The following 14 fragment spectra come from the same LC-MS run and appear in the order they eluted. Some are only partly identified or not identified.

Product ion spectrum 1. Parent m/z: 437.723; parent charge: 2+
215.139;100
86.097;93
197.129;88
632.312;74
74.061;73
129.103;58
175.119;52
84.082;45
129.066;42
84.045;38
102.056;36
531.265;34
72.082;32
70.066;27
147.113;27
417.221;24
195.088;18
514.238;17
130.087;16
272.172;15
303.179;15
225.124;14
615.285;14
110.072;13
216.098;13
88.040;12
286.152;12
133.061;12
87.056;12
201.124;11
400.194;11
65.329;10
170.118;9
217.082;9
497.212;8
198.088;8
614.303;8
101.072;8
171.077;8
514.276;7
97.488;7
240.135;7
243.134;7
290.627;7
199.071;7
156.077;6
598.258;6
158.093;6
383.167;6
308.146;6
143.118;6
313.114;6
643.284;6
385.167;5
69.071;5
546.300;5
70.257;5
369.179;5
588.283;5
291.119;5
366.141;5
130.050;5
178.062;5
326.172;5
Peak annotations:
175.119,y1
303.179,y2
417.221,y3
531.265,y4
632.312,y5
243.134,b2
158.093,y1-NH3
286.152,y2-NH3
400.194,y3-NH3
514.238,y4-NH3
614.303,y5-H2O
615.285,y5-NH3
308.146,y5-NH3²⁺
225.124,b2-H2O
326.172,b3-H2O
102.056,a1
215.139,a2
198.088,int TN-H2O
216.098,int TN
74.061,imm(T)
84.045,imm(E-H2O)
86.097,imm(L/I)
87.056,imm(N)
101.072,imm(Q)
Top hit: EITNNQR
Confidence in the match: 95%
Elemental formula: C34H59N13O14; Matched intensity: 54%; Bond coverage: 5 of 6; Neutral mass: 873.431 Da

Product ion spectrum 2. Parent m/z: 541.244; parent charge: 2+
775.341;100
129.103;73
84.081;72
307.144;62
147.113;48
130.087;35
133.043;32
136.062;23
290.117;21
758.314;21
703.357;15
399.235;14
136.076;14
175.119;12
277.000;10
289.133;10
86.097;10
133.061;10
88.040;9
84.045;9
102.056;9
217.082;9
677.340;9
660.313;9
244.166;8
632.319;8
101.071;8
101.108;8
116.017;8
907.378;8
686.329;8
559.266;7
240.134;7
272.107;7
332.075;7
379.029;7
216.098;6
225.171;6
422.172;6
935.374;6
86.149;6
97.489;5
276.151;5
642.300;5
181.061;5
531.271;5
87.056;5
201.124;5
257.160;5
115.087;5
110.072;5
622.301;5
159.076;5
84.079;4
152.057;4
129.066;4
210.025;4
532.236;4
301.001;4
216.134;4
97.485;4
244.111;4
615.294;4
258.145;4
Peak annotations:
147.113,y1
307.144,y2
422.172,y3
559.266,b4
660.313,b5
775.341,b6
935.374,b7
129.103,y1-H2O
130.087,y1-NH3
289.133,y2-H2O
290.117,y2-NH3
642.300,b5-H2O
758.314,b6-NH3
101.071,a1
531.271,a4
632.319,a5
907.378,a7
532.236,precursor-H2O²⁺
84.045,imm(Q-NH3)
84.081,imm(K-NH3)
86.097,imm(L/I)
88.040,imm(D)
101.108,imm(K)
133.043,imm(C(cam))
Top hit: QIWMTDC[+57.0215]K
Confidence in the match: 25%
Lower-ranked matches: anything else (prob. 75%)
Neutral mass: 1080.473 Da

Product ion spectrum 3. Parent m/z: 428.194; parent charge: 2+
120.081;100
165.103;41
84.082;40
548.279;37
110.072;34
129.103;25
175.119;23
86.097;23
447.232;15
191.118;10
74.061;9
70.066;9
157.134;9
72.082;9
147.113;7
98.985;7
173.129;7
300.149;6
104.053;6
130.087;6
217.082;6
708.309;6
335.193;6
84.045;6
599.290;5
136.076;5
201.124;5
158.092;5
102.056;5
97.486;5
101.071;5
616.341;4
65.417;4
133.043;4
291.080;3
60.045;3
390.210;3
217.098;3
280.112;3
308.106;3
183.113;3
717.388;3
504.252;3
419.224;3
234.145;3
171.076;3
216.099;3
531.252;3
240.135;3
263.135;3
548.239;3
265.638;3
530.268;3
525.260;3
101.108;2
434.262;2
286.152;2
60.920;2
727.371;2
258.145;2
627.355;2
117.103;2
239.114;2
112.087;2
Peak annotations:
175.119,y1
390.210,y3
447.232,y4
548.279,y5
708.309,y6
308.106,b2
158.092,y1-NH3
286.152,y2-NH3
530.268,y5-H2O
531.252,y5-NH3
265.638,y5-H2O²⁺
280.112,a2
60.045,imm(S)
74.061,imm(T)
84.045,imm(Q-NH3)
101.071,imm(Q)
112.087,imm(R-NH3)
120.081,imm(F)
133.043,imm(C(cam))
Top hit: FC[+57.0215]TGSQR
Confidence in the match: 90%
Elemental formula: C34H54N12O12S; Matched intensity: 41%; Bond coverage: 5 of 6; Neutral mass: 854.373 Da

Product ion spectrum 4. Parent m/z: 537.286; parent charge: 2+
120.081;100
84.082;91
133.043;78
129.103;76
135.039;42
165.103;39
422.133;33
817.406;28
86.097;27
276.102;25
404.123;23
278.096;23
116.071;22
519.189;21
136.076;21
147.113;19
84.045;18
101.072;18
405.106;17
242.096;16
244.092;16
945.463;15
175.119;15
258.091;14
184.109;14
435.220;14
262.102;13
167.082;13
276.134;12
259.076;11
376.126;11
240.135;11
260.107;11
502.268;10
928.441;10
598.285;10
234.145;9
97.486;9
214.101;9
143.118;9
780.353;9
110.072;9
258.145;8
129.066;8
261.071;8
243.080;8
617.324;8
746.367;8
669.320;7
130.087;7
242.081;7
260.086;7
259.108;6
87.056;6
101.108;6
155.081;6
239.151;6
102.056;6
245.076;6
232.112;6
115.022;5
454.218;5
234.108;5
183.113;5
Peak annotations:
175.119,y1
617.324,y5
746.367,y6
817.406,y7
945.463,y8
928.441,y8-NH3
239.151,b2-H2O
240.135,b2-NH3
101.108,a1
84.045,imm(E-H2O)
84.082,imm(K-NH3)
86.097,imm(L/I)
101.072,imm(Q)
102.056,imm(E)
Top hit: KQAEEEIAR
Confidence in the match: 90%
Elemental formula: C44H76N14O17; Matched intensity: 23%; Bond coverage: 5 of 8; Neutral mass: 1072.557 Da

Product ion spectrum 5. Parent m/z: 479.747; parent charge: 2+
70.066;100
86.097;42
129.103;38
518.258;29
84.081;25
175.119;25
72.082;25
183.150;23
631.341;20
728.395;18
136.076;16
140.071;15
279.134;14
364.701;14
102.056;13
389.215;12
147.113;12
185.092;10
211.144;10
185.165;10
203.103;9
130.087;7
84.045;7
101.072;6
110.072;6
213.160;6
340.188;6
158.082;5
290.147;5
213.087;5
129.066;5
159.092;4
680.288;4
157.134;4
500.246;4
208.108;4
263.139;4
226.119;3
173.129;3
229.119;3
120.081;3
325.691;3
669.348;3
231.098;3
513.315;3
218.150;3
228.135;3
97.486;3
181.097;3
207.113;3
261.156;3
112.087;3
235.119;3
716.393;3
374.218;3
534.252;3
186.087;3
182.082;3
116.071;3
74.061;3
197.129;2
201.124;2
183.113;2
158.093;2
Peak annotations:
175.119,y1
290.147,y2
389.215,y3
518.258,y4
631.341,y5
728.395,y6
364.701,y6²⁺
231.098,b2
669.348,b6
158.093,y1-NH3
500.246,y4-H2O
213.087,b2-H2O
102.056,a1
203.103,a2
183.150,int PL-CO
201.124,int EV-CO
211.144,int PL
229.119,int EV
340.188,int PLE
70.066,imm(P)
72.082,imm(V)
74.061,imm(T)
84.045,imm(E-H2O)
86.097,imm(L/I)
112.087,imm(R-NH3)
Top hit: ETPLEVDR
Confidence in the match: 95%
Elemental formula: C40H67N11O16; Matched intensity: 61%; Bond coverage: 6 of 7; Neutral mass: 957.479 Da

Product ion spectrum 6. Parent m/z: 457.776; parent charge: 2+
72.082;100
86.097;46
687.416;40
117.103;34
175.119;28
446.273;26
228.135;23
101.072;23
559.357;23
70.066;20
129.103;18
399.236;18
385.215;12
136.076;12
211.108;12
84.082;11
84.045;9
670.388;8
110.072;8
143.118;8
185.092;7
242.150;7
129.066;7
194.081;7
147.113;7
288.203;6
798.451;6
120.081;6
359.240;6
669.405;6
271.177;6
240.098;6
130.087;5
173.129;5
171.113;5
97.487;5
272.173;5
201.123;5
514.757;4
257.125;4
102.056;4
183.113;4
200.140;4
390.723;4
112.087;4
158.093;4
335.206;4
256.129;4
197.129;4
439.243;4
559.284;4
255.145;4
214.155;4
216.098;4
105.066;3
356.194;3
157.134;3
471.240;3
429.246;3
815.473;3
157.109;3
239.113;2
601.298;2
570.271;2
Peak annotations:
175.119,y1
288.203,y2
359.240,y3
446.273,y4
559.357,y5
687.416,y6
815.473,y7
228.135,b2
356.194,b3
157.109,y1-H2O
158.093,y1-NH3
271.177,y2-NH3
429.246,y4-NH3
669.405,y6-H2O
670.388,y6-NH3
335.206,y6-H2O²⁺
798.451,y7-NH3
399.236,y7-H2O²⁺
211.108,b2-NH3
200.140,a2
173.129,int LS-CO
183.113,int LS-H2O
201.123,int LS
214.155,int QL-CO
242.150,int QL
257.125,int QQ
72.082,imm(V)
84.045,imm(Q-NH3)
86.097,imm(L/I)
101.072,imm(Q)
112.087,imm(R-NH3)
Top hit: VQQLSAIR
Confidence in the match: 99%
Elemental formula: C39H71N13O12; Matched intensity: 65%; Bond coverage: 7 of 7; Neutral mass: 913.537 Da

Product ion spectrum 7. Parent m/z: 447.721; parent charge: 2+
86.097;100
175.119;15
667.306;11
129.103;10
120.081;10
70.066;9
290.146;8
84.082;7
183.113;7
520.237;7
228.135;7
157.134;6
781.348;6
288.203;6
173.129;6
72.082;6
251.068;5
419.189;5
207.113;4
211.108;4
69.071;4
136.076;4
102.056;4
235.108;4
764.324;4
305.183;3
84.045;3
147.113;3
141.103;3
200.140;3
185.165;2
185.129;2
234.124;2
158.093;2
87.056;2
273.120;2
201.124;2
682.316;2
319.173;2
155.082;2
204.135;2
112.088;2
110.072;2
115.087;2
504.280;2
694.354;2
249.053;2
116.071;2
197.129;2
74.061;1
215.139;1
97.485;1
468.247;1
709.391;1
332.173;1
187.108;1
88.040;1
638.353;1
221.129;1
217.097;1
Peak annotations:
175.119,y1
290.146,y2
419.189,y3
520.237,y4
667.306,y5
781.348,y6
228.135,b2
158.093,y1-NH3
273.120,y2-NH3
764.324,y6-NH3
211.108,b2-NH3
200.140,a2
74.061,imm(T)
84.045,imm(E-H2O)
86.097,imm(L/I)
87.056,imm(N)
88.040,imm(D)
102.056,imm(E)
112.088,imm(R-NH3)
120.081,imm(F)
Top hit: INFTEDR
Confidence in the match: 95%
Elemental formula: C38H59N11O14; Matched intensity: 61%; Bond coverage: 6 of 6; Neutral mass: 893.427 Da

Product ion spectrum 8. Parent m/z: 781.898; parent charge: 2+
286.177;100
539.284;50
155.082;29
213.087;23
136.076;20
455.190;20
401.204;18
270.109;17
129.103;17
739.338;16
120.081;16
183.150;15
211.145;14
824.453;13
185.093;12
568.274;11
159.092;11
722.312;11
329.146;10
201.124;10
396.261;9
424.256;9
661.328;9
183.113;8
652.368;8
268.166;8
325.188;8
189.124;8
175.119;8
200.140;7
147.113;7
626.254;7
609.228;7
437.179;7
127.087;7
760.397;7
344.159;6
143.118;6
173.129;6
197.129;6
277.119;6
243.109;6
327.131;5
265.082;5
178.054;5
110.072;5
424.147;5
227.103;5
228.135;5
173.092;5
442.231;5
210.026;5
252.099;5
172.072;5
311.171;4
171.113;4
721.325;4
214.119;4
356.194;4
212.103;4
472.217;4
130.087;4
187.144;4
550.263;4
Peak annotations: none
Top hit: no confident match
Neutral mass: 1561.781 Da

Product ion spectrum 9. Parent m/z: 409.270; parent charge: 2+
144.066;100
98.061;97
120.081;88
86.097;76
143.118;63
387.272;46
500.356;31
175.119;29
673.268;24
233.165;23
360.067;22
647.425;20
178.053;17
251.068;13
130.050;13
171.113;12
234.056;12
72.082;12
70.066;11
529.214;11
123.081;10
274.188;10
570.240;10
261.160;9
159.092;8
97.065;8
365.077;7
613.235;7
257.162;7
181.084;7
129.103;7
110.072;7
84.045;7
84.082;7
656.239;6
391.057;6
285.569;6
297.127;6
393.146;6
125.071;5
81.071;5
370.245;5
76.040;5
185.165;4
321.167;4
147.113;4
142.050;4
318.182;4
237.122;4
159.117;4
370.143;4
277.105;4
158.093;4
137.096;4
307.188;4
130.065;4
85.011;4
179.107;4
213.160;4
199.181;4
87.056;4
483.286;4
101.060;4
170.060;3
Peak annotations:
175.119,y1
274.188,y2
387.272,y3
500.356,y4
647.425,y5
171.113,b2
318.182,b3
158.093,y1-NH3
257.162,y2-NH3
370.245,y3-NH3
143.118,a2
185.165,int IV-CO
213.160,int IV
233.165,int LF-CO
261.160,int LF
72.082,imm(V)
86.097,imm(L/I)
120.081,imm(F)
Top hit: GLFLIVR
Confidence in the match: 25%
Lower-ranked matches: GIFLLVR (prob. 25%); GLFLLVR (prob. 25%); anything else (prob. 25%)
The sequence fits with Ile and with Leu.
Neutral mass: 816.525 Da

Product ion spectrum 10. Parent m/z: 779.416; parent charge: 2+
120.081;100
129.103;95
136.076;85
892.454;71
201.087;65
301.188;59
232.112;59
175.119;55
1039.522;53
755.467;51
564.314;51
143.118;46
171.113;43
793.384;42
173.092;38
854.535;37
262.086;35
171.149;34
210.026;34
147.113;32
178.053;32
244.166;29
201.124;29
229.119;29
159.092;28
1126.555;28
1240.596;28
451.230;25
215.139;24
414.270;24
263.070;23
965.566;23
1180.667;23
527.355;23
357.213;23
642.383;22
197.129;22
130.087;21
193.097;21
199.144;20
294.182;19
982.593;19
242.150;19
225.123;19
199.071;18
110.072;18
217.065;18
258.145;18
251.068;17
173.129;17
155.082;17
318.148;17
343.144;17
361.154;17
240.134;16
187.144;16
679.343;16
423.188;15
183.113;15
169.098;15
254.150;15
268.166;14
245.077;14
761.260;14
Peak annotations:
147.113,y1
244.166,y2
301.188,y3
414.270,y4
527.355,y5
642.383,y6
755.467,y7
854.535,y8
982.593,y9
129.103,y1-H2O
130.087,y1-NH3
965.566,y9-NH3
199.071,b2-H2O
1126.555,b10-H2O
268.166,int LGP
Top hit: SEIDMQVLDLLGPK
Confidence in the match: 98%
Elemental formula: C68H116N16O23S; Matched intensity: 25%; Bond coverage: 9 of 13; Neutral mass: 1556.817 Da

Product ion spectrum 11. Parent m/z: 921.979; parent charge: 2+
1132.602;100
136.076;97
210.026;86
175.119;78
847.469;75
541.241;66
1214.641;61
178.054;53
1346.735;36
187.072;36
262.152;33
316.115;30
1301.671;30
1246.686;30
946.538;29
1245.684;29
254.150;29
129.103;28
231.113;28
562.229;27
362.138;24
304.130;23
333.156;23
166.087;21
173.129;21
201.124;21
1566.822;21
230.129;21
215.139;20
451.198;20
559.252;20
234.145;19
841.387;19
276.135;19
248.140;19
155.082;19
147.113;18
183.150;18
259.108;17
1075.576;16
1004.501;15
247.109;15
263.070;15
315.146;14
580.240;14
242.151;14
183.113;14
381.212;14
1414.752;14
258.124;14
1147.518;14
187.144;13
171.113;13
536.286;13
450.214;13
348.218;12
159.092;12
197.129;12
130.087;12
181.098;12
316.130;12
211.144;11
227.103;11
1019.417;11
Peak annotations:
175.119,y1
536.286,y4
847.469,y7
946.538,y8
1075.576,y9
1132.602,y10
1245.684,y11
1346.735,y12
1566.822,y14
276.135,b2
333.156,b3
258.124,b2-H2O
259.108,b2-NH3
315.146,b3-H2O
316.130,b3-NH3
580.240,b5-NH3
248.140,a2
136.076,imm(Y)
1246.686,y11 M+1
Top hit: QFGYTIGEVPITFVDR isolated at M+1
Confidence in the match: 90%
Elemental formula: C86H128N20O25; Matched intensity: 39%; Bond coverage: 10 of 15; Neutral mass: 1841.943 Da (M+1 peak)

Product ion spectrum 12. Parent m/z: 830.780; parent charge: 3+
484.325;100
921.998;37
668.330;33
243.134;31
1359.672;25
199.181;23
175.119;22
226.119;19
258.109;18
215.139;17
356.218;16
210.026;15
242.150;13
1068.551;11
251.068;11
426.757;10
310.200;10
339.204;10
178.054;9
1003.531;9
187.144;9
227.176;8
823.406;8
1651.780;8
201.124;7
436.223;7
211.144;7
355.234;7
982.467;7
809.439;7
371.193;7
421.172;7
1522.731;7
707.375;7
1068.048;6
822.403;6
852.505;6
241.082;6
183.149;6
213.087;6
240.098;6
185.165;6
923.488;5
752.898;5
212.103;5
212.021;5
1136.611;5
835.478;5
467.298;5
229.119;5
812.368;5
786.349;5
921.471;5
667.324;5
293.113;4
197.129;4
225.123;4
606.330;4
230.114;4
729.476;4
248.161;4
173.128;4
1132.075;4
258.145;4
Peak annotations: none
Top hit: unidentified
Neutral mass: 2489.318 Da

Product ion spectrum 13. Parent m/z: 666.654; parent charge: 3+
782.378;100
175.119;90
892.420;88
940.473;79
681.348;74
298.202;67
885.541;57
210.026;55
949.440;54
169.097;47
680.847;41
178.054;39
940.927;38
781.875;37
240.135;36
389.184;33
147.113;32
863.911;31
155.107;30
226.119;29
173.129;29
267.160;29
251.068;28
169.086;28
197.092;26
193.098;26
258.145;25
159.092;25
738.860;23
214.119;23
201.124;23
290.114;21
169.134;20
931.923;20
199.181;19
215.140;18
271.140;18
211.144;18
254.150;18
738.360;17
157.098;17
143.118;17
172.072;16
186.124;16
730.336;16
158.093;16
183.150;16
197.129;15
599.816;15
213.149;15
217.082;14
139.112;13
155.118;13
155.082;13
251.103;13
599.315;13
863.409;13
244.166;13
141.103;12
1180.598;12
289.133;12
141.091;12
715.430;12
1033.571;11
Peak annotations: none
Top hit: unidentified
Neutral mass: 1996.940 Da

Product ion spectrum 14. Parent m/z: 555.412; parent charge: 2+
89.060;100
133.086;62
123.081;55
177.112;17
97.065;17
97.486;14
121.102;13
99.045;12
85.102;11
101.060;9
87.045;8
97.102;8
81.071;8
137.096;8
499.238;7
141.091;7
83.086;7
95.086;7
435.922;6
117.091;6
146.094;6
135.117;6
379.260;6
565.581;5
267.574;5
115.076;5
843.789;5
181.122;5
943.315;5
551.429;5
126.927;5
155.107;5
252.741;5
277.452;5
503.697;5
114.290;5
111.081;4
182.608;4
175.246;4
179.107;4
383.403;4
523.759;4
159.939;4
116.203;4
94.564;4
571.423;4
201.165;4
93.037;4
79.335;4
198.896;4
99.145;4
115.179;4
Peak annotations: none
Top hit: no reliable match
Neutral mass: 1108.809 Da

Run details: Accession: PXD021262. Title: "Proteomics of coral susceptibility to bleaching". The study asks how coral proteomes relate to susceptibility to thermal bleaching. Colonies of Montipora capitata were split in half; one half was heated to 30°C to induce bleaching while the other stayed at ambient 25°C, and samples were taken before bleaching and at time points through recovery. Sample conditions: organism: Montipora capitata; material: coral tissue and skeletal matrix. The protease here was trypsin. Instrument: Q Exactive, HCD.